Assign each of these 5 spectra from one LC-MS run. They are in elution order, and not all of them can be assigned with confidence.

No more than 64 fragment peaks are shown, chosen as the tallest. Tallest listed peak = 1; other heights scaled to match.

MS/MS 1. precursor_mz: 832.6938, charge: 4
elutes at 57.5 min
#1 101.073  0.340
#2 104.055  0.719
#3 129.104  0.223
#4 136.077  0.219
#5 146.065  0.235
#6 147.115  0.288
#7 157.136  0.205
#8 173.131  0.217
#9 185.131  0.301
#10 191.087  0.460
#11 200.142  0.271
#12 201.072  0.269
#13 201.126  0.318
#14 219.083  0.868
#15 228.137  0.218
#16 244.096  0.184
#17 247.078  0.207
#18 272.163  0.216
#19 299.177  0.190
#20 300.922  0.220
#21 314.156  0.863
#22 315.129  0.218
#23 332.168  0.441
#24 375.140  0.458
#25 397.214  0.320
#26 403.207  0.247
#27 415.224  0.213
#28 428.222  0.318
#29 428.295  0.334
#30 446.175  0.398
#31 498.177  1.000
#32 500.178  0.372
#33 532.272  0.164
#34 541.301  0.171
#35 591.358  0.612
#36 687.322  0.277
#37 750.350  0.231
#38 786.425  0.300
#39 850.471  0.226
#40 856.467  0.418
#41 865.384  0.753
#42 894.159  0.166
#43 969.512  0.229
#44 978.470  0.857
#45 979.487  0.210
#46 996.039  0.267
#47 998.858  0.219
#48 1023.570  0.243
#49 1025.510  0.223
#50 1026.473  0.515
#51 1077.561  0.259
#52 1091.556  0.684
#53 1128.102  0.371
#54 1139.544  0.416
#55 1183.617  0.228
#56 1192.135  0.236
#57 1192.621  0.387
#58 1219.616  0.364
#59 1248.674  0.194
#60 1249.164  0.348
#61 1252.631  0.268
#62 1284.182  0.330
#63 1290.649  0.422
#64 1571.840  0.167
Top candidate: MSLAENIALQTYYQKPLSNHGFLDYPAIK as its M+2 isotope (confidence 95%)
Fragment ions:
#1 101.073  0.340 [imm(Q)]
#2 104.055  0.719 [imm(M)]
#3 129.104  0.223 [y1-H2O]
#4 136.077  0.219 [imm(Y)]
#5 146.065  0.235 [unassigned]
#6 147.115  0.288 [y1]
#7 157.136  0.205 [unassigned]
#8 173.131  0.217 [unassigned]
#9 185.131  0.301 [unassigned]
#10 191.087  0.460 [a2]
#11 200.142  0.271 [unassigned]
#12 201.072  0.269 [b2-H2O]
#13 201.126  0.318 [unassigned]
#14 219.083  0.868 [b2]
#15 228.137  0.218 [unassigned]
#16 244.096  0.184 [unassigned]
#17 247.078  0.207 [unassigned]
#18 272.163  0.216 [internal SLA]
#19 299.177  0.190 [internal NIA]
#20 300.922  0.220 [unassigned]
#21 314.156  0.863 [b3-H2O]
#22 315.129  0.218 [unassigned]
#23 332.168  0.441 [b3]
#24 375.140  0.458 [unassigned]
#25 397.214  0.320 [unassigned]
#26 403.207  0.247 [b4]
#27 415.224  0.213 [unassigned]
#28 428.222  0.318 [internal LAEN]
#29 428.295  0.334 [y4]
#30 446.175  0.398 [unassigned]
#31 498.177  1.000 [unassigned]
#32 500.178  0.372 [unassigned]
#33 532.272  0.164 [unassigned]
#34 541.301  0.171 [unassigned]
#35 591.358  0.612 [y5]
#36 687.322  0.277 [unassigned]
#37 750.350  0.231 [unassigned]
#38 786.425  0.300 [y14++]
#39 850.471  0.226 [y15++]
#40 856.467  0.418 [y22+++]
#41 865.384  0.753 [unassigned]
#42 894.159  0.166 [y23+++]
#43 969.512  0.229 [unassigned]
#44 978.470  0.857 [unassigned]
#45 979.487  0.210 [unassigned]
#46 996.039  0.267 [y17++]
#47 998.858  0.219 [y26+++]
#48 1023.570  0.243 [y9]
#49 1025.510  0.223 [unassigned]
#50 1026.473  0.515 [unassigned]
#51 1077.561  0.259 [y18++]
#52 1091.556  0.684 [unassigned]
#53 1128.102  0.371 [y19++]
#54 1139.544  0.416 [unassigned]
#55 1183.617  0.228 [y20-NH3++]
#56 1192.135  0.236 [y20++]
#57 1192.621  0.387 [unassigned]
#58 1219.616  0.364 [unassigned]
#59 1248.674  0.194 [y21++]
#60 1249.164  0.348 [unassigned]
#61 1252.631  0.268 [unassigned]
#62 1284.182  0.330 [y22++]
#63 1290.649  0.422 [unassigned]
#64 1571.840  0.167 [y14]

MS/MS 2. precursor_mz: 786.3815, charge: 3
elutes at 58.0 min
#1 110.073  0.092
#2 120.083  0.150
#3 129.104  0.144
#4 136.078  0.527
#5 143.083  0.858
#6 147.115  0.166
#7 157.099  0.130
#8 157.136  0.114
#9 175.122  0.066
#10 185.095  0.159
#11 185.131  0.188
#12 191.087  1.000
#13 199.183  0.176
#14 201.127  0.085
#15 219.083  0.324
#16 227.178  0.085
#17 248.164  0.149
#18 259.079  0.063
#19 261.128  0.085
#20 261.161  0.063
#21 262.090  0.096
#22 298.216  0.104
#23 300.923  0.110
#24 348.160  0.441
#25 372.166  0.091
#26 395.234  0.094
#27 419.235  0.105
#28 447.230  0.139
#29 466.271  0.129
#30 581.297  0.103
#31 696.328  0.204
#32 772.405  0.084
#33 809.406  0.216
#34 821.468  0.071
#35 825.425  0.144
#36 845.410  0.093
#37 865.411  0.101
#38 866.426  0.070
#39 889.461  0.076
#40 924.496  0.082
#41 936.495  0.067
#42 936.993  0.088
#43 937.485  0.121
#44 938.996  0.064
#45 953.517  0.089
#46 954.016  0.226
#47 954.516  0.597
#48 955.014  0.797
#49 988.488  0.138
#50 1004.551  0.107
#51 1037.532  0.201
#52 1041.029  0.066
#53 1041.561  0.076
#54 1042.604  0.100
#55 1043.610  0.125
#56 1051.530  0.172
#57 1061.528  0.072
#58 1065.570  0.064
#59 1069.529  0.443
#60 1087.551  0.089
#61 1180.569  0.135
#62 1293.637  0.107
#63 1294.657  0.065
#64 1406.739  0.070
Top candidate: SMGGM(ox)VAYHLLENQLDDAFTK as its M+1 isotope (confidence 99%)
Fragment ions:
#1 110.073  0.092 [imm(H)]
#2 120.083  0.150 [imm(F)]
#3 129.104  0.144 [y1-H2O]
#4 136.078  0.527 [imm(Y)]
#5 143.083  0.858 [unassigned]
#6 147.115  0.166 [y1]
#7 157.099  0.130 [unassigned]
#8 157.136  0.114 [unassigned]
#9 175.122  0.066 [unassigned]
#10 185.095  0.159 [unassigned]
#11 185.131  0.188 [unassigned]
#12 191.087  1.000 [a2]
#13 199.183  0.176 [unassigned]
#14 201.127  0.085 [unassigned]
#15 219.083  0.324 [b2]
#16 227.178  0.085 [unassigned]
#17 248.164  0.149 [y2]
#18 259.079  0.063 [unassigned]
#19 261.128  0.085 [unassigned]
#20 261.161  0.063 [unassigned]
#21 262.090  0.096 [internal GGM(ox)]
#22 298.216  0.104 [unassigned]
#23 300.923  0.110 [unassigned]
#24 348.160  0.441 [unassigned]
#25 372.166  0.091 [unassigned]
#26 395.234  0.094 [y3]
#27 419.235  0.105 [unassigned]
#28 447.230  0.139 [unassigned]
#29 466.271  0.129 [y4]
#30 581.297  0.103 [y5]
#31 696.328  0.204 [y6]
#32 772.405  0.084 [y13++]
#33 809.406  0.216 [y7]
#34 821.468  0.071 [unassigned]
#35 825.425  0.144 [unassigned]
#36 845.410  0.093 [y14-NH3++]
#37 865.411  0.101 [unassigned]
#38 866.426  0.070 [unassigned]
#39 889.461  0.076 [y15++]
#40 924.496  0.082 [unassigned]
#41 936.495  0.067 [unassigned]
#42 936.993  0.088 [unassigned]
#43 937.485  0.121 [y8]
#44 938.996  0.064 [y16++]
#45 953.517  0.089 [unassigned]
#46 954.016  0.226 [unassigned]
#47 954.516  0.597 [unassigned]
#48 955.014  0.797 [unassigned]
#49 988.488  0.138 [unassigned]
#50 1004.551  0.107 [unassigned]
#51 1037.532  0.201 [y19-CH4SO++]
#52 1041.029  0.066 [y18++]
#53 1041.561  0.076 [unassigned]
#54 1042.604  0.100 [unassigned]
#55 1043.610  0.125 [unassigned]
#56 1051.530  0.172 [y9]
#57 1061.528  0.072 [unassigned]
#58 1065.570  0.064 [unassigned]
#59 1069.529  0.443 [y19++]
#60 1087.551  0.089 [unassigned]
#61 1180.569  0.135 [y10]
#62 1293.637  0.107 [y11]
#63 1294.657  0.065 [unassigned]
#64 1406.739  0.070 [y12]

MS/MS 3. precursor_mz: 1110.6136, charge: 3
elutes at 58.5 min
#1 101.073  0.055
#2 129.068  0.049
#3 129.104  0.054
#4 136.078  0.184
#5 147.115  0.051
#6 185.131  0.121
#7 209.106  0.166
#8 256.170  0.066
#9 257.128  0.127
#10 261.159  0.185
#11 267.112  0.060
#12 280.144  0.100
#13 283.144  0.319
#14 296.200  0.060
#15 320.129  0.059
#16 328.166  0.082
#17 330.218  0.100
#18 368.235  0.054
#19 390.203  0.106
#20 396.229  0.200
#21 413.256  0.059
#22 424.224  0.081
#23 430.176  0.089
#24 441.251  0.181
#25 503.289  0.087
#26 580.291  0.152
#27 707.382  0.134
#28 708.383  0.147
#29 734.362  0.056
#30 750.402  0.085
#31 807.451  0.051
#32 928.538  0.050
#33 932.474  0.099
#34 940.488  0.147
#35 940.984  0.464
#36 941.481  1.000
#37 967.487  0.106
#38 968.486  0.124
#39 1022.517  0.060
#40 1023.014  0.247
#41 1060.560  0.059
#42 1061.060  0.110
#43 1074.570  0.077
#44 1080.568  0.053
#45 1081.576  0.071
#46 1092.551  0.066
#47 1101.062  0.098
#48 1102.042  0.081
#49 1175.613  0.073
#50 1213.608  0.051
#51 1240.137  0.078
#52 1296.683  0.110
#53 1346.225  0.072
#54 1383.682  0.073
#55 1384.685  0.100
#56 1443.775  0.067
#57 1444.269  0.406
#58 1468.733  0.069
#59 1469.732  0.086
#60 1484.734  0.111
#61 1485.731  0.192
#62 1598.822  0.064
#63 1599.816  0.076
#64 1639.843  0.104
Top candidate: LAAGQPVVIETQPEN(deam)DYKVTVAQLEAQLSSK as its M+2 isotope (confidence 30%) / LAAGQPVVIETQ(deam)PENDYKVTVAQLEAQLSSK as its M+2 isotope (confidence 20%) / LAAGQPVVIETQPENDYKVTVAQ(deam)LEAQLSSK as its M+2 isotope (confidence 10%) / LAAGQPVVIETQPENDYKVTVAQLEAQ(deam)LSSK as its M+2 isotope (confidence 10%)
Fragment ions, taking the likeliest candidate:
#1 101.073  0.055 [imm(Q)]
#2 129.068  0.049 [unassigned]
#3 129.104  0.054 [y1-H2O]
#4 136.078  0.184 [imm(Y)]
#5 147.115  0.051 [y1]
#6 185.131  0.121 [b2]
#7 209.106  0.166 [unassigned]
#8 256.170  0.066 [b3]
#9 257.128  0.127 [unassigned]
#10 261.159  0.185 [unassigned]
#11 267.112  0.060 [unassigned]
#12 280.144  0.100 [unassigned]
#13 283.144  0.319 [unassigned]
#14 296.200  0.060 [unassigned]
#15 320.129  0.059 [unassigned]
#16 328.166  0.082 [unassigned]
#17 330.218  0.100 [unassigned]
#18 368.235  0.054 [unassigned]
#19 390.203  0.106 [unassigned]
#20 396.229  0.200 [unassigned]
#21 413.256  0.059 [a5]
#22 424.224  0.081 [b5-NH3]
#23 430.176  0.089 [unassigned]
#24 441.251  0.181 [b5]
#25 503.289  0.087 [unassigned]
#26 580.291  0.152 [unassigned]
#27 707.382  0.134 [unassigned]
#28 708.383  0.147 [unassigned]
#29 734.362  0.056 [unassigned]
#30 750.402  0.085 [unassigned]
#31 807.451  0.051 [unassigned]
#32 928.538  0.050 [unassigned]
#33 932.474  0.099 [unassigned]
#34 940.488  0.147 [unassigned]
#35 940.984  0.464 [unassigned]
#36 941.481  1.000 [unassigned]
#37 967.487  0.106 [unassigned]
#38 968.486  0.124 [unassigned]
#39 1022.517  0.060 [unassigned]
#40 1023.014  0.247 [unassigned]
#41 1060.560  0.059 [unassigned]
#42 1061.060  0.110 [y19++]
#43 1074.570  0.077 [unassigned]
#44 1080.568  0.053 [unassigned]
#45 1081.576  0.071 [unassigned]
#46 1092.551  0.066 [unassigned]
#47 1101.062  0.098 [unassigned]
#48 1102.042  0.081 [unassigned]
#49 1175.613  0.073 [y21++]
#50 1213.608  0.051 [unassigned]
#51 1240.137  0.078 [y22++]
#52 1296.683  0.110 [y23++]
#53 1346.225  0.072 [y24++]
#54 1383.682  0.073 [unassigned]
#55 1384.685  0.100 [unassigned]
#56 1443.775  0.067 [unassigned]
#57 1444.269  0.406 [y26++]
#58 1468.733  0.069 [unassigned]
#59 1469.732  0.086 [unassigned]
#60 1484.734  0.111 [unassigned]
#61 1485.731  0.192 [unassigned]
#62 1598.822  0.064 [y30-H2O++]
#63 1599.816  0.076 [unassigned]
#64 1639.843  0.104 [unassigned]

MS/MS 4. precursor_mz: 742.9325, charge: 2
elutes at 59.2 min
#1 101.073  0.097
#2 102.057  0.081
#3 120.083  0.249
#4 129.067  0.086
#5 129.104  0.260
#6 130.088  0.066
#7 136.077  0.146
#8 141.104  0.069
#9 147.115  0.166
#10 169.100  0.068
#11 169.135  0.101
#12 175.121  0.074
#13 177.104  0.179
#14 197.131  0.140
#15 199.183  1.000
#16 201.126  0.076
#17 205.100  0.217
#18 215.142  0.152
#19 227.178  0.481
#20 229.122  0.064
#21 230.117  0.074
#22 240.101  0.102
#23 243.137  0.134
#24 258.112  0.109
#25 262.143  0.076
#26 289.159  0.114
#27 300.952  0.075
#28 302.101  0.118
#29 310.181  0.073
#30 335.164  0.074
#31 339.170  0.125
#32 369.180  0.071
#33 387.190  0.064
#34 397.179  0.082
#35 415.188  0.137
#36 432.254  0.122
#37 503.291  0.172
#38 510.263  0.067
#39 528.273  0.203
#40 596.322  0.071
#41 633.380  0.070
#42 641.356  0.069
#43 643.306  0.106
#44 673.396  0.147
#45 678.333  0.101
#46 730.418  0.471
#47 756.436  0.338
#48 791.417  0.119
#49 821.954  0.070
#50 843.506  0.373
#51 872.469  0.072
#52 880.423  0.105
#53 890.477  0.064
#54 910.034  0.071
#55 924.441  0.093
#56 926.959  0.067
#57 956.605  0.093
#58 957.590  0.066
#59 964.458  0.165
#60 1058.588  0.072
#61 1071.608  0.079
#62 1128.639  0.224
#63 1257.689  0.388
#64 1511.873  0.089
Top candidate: IIEGDILGGIAGLDK as its M+1 isotope (confidence 99%)
Fragment ions:
#1 101.073  0.097 [internal AG-CO]
#2 102.057  0.081 [imm(E)]
#3 120.083  0.249 [unassigned]
#4 129.067  0.086 [internal AG]
#5 129.104  0.260 [y1-H2O]
#6 130.088  0.066 [y1-NH3]
#7 136.077  0.146 [unassigned]
#8 141.104  0.069 [unassigned]
#9 147.115  0.166 [y1]
#10 169.100  0.068 [unassigned]
#11 169.135  0.101 [unassigned]
#12 175.121  0.074 [unassigned]
#13 177.104  0.179 [unassigned]
#14 197.131  0.140 [unassigned]
#15 199.183  1.000 [a2]
#16 201.126  0.076 [internal DI-CO]
#17 205.100  0.217 [unassigned]
#18 215.142  0.152 [internal IE-CO]
#19 227.178  0.481 [b2]
#20 229.122  0.064 [internal DI]
#21 230.117  0.074 [unassigned]
#22 240.101  0.102 [unassigned]
#23 243.137  0.134 [internal IE]
#24 258.112  0.109 [unassigned]
#25 262.143  0.076 [y2]
#26 289.159  0.114 [unassigned]
#27 300.952  0.075 [unassigned]
#28 302.101  0.118 [internal EGD]
#29 310.181  0.073 [unassigned]
#30 335.164  0.074 [unassigned]
#31 339.170  0.125 [unassigned]
#32 369.180  0.071 [unassigned]
#33 387.190  0.064 [unassigned]
#34 397.179  0.082 [unassigned]
#35 415.188  0.137 [internal IEGD]
#36 432.254  0.122 [y4]
#37 503.291  0.172 [y5]
#38 510.263  0.067 [b5-H2O]
#39 528.273  0.203 [b5]
#40 596.322  0.071 [unassigned]
#41 633.380  0.070 [unassigned]
#42 641.356  0.069 [b6]
#43 643.306  0.106 [unassigned]
#44 673.396  0.147 [y7]
#45 678.333  0.101 [unassigned]
#46 730.418  0.471 [y8]
#47 756.436  0.338 [unassigned]
#48 791.417  0.119 [unassigned]
#49 821.954  0.070 [unassigned]
#50 843.506  0.373 [y9]
#51 872.469  0.072 [unassigned]
#52 880.423  0.105 [unassigned]
#53 890.477  0.064 [unassigned]
#54 910.034  0.071 [unassigned]
#55 924.441  0.093 [unassigned]
#56 926.959  0.067 [unassigned]
#57 956.605  0.093 [unassigned]
#58 957.590  0.066 [unassigned]
#59 964.458  0.165 [unassigned]
#60 1058.588  0.072 [unassigned]
#61 1071.608  0.079 [unassigned]
#62 1128.639  0.224 [y12]
#63 1257.689  0.388 [y13]
#64 1511.873  0.089 [unassigned]

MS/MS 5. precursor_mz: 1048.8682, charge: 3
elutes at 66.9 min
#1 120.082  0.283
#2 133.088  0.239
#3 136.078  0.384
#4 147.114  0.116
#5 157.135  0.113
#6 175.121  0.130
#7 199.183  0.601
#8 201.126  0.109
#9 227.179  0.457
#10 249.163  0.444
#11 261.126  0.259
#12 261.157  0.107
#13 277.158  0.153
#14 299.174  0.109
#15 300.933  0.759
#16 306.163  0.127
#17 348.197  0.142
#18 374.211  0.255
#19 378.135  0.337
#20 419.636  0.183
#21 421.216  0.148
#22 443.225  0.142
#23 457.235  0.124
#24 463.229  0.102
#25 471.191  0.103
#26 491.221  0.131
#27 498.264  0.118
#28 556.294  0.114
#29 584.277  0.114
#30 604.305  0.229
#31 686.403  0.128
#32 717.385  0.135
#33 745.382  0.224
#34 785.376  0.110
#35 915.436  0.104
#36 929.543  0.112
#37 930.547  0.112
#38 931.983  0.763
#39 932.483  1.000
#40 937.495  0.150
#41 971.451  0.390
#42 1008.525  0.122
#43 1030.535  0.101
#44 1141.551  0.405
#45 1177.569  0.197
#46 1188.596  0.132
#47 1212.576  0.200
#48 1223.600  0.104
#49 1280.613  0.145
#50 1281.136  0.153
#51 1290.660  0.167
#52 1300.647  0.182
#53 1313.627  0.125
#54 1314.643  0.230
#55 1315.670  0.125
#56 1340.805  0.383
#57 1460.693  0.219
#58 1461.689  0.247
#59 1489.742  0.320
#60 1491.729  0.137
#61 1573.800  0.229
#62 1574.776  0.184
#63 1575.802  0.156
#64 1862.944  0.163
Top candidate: YIGSYIATMNGVDAIIFTAGIGENDIHMR as its M+2 isotope (confidence 90%) / YIGSYIATMN(deam)GVDAIIFTAGIGENDIHMR as its M+1 isotope (confidence 10%)
Fragment ions, taking the likeliest candidate:
#1 120.082  0.283 [imm(F)]
#2 133.088  0.239 [unassigned]
#3 136.078  0.384 [imm(Y)]
#4 147.114  0.116 [unassigned]
#5 157.135  0.113 [unassigned]
#6 175.121  0.130 [y1]
#7 199.183  0.601 [unassigned]
#8 201.126  0.109 [unassigned]
#9 227.179  0.457 [unassigned]
#10 249.163  0.444 [a2]
#11 261.126  0.259 [unassigned]
#12 261.157  0.107 [unassigned]
#13 277.158  0.153 [b2]
#14 299.174  0.109 [internal AGIG]
#15 300.933  0.759 [unassigned]
#16 306.163  0.127 [y2]
#17 348.197  0.142 [internal YIA]
#18 374.211  0.255 [unassigned]
#19 378.135  0.337 [unassigned]
#20 419.636  0.183 [unassigned]
#21 421.216  0.148 [b4]
#22 443.225  0.142 [y3]
#23 457.235  0.124 [unassigned]
#24 463.229  0.102 [unassigned]
#25 471.191  0.103 [unassigned]
#26 491.221  0.131 [unassigned]
#27 498.264  0.118 [unassigned]
#28 556.294  0.114 [y4]
#29 584.277  0.114 [b5]
#30 604.305  0.229 [unassigned]
#31 686.403  0.128 [unassigned]
#32 717.385  0.135 [unassigned]
#33 745.382  0.224 [unassigned]
#34 785.376  0.110 [y6]
#35 915.436  0.104 [unassigned]
#36 929.543  0.112 [unassigned]
#37 930.547  0.112 [unassigned]
#38 931.983  0.763 [unassigned]
#39 932.483  1.000 [unassigned]
#40 937.495  0.150 [unassigned]
#41 971.451  0.390 [y8]
#42 1008.525  0.122 [unassigned]
#43 1030.535  0.101 [unassigned]
#44 1141.551  0.405 [y10]
#45 1177.569  0.197 [unassigned]
#46 1188.596  0.132 [unassigned]
#47 1212.576  0.200 [y11]
#48 1223.600  0.104 [y23++]
#49 1280.613  0.145 [unassigned]
#50 1281.136  0.153 [unassigned]
#51 1290.660  0.167 [unassigned]
#52 1300.647  0.182 [unassigned]
#53 1313.627  0.125 [y12]
#54 1314.643  0.230 [unassigned]
#55 1315.670  0.125 [unassigned]
#56 1340.805  0.383 [unassigned]
#57 1460.693  0.219 [y13]
#58 1461.689  0.247 [y13 M+1]
#59 1489.742  0.320 [unassigned]
#60 1491.729  0.137 [unassigned]
#61 1573.800  0.229 [y14]
#62 1574.776  0.184 [unassigned]
#63 1575.802  0.156 [unassigned]
#64 1862.944  0.163 [unassigned]

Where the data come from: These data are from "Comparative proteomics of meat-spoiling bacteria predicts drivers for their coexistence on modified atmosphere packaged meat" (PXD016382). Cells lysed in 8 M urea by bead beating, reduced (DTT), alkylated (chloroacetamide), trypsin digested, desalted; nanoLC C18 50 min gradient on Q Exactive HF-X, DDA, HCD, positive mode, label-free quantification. Recorded for this sample: material: bacterial cells; medium: meat simulation medium; time: exponential growth phase. Peptides were produced with trypsin as the protease. Instrument: Q Exactive HF-X (fragmentation by HCD).